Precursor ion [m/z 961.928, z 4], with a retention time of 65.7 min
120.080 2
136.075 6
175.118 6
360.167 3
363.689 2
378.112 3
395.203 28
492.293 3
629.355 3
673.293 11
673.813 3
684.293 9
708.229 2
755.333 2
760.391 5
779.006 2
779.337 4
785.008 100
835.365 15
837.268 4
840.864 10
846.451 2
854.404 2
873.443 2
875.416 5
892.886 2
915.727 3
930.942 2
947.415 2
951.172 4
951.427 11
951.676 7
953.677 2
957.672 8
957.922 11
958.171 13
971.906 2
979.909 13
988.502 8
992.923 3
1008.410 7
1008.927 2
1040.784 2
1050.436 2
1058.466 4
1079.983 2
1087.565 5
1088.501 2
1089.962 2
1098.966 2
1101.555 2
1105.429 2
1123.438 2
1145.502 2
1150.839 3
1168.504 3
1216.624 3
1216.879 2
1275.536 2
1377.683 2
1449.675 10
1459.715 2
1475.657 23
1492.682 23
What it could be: {"[+43.0058]-RGGPPFAFVEFEDPRDAEDAVYGRDGYDYDGYR": 0.90}
PTMs: carbamylation on the N-terminus | Elemental formula: C171H234N46O57 | Cleavages seen: 15 of 32 | Protein match: Serine/arginine-rich splicing factor 1 (SRSF1, Q07955) | Order not shown by the fragments: R1-P4, P5-A7, V9-E10, F11-E12, P14-R15, A17-E18, A20-R24, G26-D28, Y29-D30, G31-Y32
Fragment ions: 120.080 (Imm-F), 136.075 (Imm-Y), 175.118 (y1), 363.689 (b7^2+), 395.203 (y3), 673.293 (y5), 684.293 (int. PRDAED), 785.008 (y20^3+), 835.365 (y14^2+), 873.443 (b8), 892.886 (y15^2+), 930.942 (b16^2+), 957.672 (p-NH3^4+), 957.922 (p-NH3^4+ isotope), 958.171 (p-NH3^4+ 2nd isotope), 992.923 (y17^2+), 1008.410 (y8), 1050.436 (y18^2+), 1079.983 (b19-NH3^2+), 1088.501 (b19^2+), 1101.555 (b10), 1105.429 (y9-H2O), 1123.438 (y9), 1145.502 (y29^3+), 1150.839 (b30^3+), 1168.504 (y20-NH3^2+), 1377.683 (b12), 1475.657 (b13-NH3), 1492.682 (b13)

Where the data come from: organism=Homo sapiens. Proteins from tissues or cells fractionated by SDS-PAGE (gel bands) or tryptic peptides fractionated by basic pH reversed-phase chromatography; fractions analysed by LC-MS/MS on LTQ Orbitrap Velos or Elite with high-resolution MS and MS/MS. Sample conditions: clinical group: histologically normal; time: fetal; material: ovary; extract: basic reversed-phase peptide fractionation; method: basic reversed-phase fractionation, LTQ Orbitrap Elite; fraction: 23. The proteins underwent trypsin digestion. The fragmentation method was HCD.